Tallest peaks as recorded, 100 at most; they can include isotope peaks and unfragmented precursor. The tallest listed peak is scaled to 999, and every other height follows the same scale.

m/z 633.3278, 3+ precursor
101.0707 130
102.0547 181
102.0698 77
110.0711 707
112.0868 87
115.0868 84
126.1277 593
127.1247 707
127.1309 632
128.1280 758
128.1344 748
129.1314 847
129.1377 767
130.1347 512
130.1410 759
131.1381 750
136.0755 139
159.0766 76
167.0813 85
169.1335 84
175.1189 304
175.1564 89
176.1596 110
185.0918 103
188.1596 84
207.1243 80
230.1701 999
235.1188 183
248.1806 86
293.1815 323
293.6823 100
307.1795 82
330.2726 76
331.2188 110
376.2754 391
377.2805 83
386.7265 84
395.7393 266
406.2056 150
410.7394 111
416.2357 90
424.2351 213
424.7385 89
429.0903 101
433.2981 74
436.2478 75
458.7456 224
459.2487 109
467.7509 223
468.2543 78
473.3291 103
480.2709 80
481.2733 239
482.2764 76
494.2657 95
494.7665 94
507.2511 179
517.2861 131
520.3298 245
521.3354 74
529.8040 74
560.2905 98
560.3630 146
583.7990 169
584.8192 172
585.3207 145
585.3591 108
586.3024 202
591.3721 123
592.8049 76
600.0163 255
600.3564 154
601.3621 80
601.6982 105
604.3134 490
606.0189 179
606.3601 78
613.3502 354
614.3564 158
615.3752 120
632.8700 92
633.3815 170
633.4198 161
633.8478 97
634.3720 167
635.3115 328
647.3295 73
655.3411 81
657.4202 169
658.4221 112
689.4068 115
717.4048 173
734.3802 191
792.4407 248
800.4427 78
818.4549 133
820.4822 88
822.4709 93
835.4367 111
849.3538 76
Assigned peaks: 175.1189 y1 +R, 406.2056 y4 +SSG, 507.2511 y5 +T, 635.3115 y6 +Q, 734.3802 y7 +V, 835.4367 y8 +T, 416.2357 b2 +[+229.1629]-AD, 517.2861 b3 +T, 604.3134 b4 +S, 717.4048 b5 +L, 818.4549 b6 +T, 586.3024 b4-H2O, 800.4427 b6-H2O, 689.4068 a5, 101.0707 immonium Q, 112.0868 immonium R-NH3, 230.1701 cleaved tag, 126.1277 tag reporter, 127.1247 tag reporter, 127.1309 tag reporter, 128.1280 tag reporter, 128.1344 tag reporter, 129.1314 tag reporter, 129.1377 tag reporter, 130.1347 tag reporter, 130.1410 tag reporter, 131.1381 tag reporter
What it could be:
1. [+229.1629]-ADTSLTSGTTVQTSSGR | 99%
Chemical formula: C73[13C]4H133N22[15N]O32 | Monoisotopic mass: 1896.9592 Da | Matched intensity: 52% | Taxon: Rattus norvegicus | Neutral mass: 1896.962 Da | Order taken from the database: A1-D2, S7-T9, S14-G16

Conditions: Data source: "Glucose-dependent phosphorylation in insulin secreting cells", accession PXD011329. The biological material was derived from Rattus norvegicus. Sample details: strain: INS-1E; material: cell lysate; medium: Krebs-Ringer bicarbonate HEPES buffer; extract: TiO2 phosphopeptide-enriched; multiplexed conditions: high glucose 16.7 mM and low glucose 2.5 mM at 5, 30 and 60 min. Proteolysis: trypsin. Recorded on LTQ Orbitrap Elite.